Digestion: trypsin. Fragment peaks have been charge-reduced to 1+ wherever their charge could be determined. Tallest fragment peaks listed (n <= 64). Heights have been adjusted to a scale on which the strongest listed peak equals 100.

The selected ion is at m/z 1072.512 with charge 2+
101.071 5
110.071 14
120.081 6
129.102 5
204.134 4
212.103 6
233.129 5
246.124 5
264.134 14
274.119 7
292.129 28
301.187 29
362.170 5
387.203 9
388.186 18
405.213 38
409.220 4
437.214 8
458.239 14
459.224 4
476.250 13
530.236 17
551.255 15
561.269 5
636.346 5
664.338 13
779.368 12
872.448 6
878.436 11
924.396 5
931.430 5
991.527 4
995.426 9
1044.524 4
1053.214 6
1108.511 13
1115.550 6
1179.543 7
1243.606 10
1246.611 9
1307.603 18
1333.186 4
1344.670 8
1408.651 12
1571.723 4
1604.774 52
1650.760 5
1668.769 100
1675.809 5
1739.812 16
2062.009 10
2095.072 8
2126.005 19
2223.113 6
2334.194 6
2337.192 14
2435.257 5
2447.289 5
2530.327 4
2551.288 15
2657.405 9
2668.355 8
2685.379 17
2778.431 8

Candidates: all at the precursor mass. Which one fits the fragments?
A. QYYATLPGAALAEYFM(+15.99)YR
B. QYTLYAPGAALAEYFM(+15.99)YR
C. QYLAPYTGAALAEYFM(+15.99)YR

C
Totals of matched b and y ions: 6 for A, 6 for B and 12 for C.

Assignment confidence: very high, 99%
Identified fragments:
| m/z | ion |
|---|---|
| 924.396 | y6+ |
| 995.426 | y7+ +A |
| 1108.511 | y8+ +L |
| 1179.543 | y9+ +A |
| 1307.603 | y11+ +GA |
| 1408.651 | y12+ +T |
| 1571.723 | y13+ +Y |
| 1668.769 | y14+ +P |
| 1739.812 | y15+ +A |
| 292.129 | b2+ +QY |
| 405.213 | b3+ +L |
| 476.250 | b4+ +A |
| 931.430 | y7-CH4SO+ |
| 1115.550 | y9-CH4SO+ |
| 1243.606 | y11-CH4SO+ |
| 1604.774 | y14-CH4SO+ |
| 1650.760 | y14-H2O+ |
| 1675.809 | y15-CH4SO+ |
| 274.119 | b2-H2O+ |
| 387.203 | b3-H2O+ |
| 388.186 | b3-NH3+ |
| 458.239 | b4-H2O+ |
| 459.224 | b4-NH3+ |
| 101.071 | a1+ |
| 264.134 | a2+ |
| 362.170 | internal PYT |
| 561.269 | internal PYTGAA |
| 120.081 | imm. F |